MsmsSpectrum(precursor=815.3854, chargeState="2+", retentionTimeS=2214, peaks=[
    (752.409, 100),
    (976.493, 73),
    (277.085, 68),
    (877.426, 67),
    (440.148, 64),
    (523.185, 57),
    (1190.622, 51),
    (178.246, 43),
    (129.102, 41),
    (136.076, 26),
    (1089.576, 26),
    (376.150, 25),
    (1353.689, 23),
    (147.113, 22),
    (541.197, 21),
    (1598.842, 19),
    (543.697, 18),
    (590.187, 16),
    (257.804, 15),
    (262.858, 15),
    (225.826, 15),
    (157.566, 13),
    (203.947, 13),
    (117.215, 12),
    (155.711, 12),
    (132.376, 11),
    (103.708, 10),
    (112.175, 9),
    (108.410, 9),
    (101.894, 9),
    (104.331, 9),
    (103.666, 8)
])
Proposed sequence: M(ox)EYTIVSESEANLK 90%
Molecular formula: C69H112N16O27S
Theoretical neutral mass: 1628.7604 Da
Mass error: -2.5 ppm
Share of listed intensity explained: 61%
Order taken from the database: M1-E2, S7-L13
Peaks accounted for: 147.113 is y1, 877.426 is y8, 976.493 is y9, 1089.576 is y10, 1190.622 is y11, 1353.689 is y12, 277.085 is b2, 440.148 is b3, 541.197 is b4, 129.102 is y1-H2O, 376.150 is b3-CH4SO, 523.185 is b4-H2O, 136.076 is imm Y

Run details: The sample was taken from Prevotella intermedia ATCC 25611 = DSM 20706. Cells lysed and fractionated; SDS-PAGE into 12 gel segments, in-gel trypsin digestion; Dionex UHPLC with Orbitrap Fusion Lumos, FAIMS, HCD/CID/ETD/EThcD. Digest: trypsin. Note that the instrument was Orbitrap Fusion Lumos.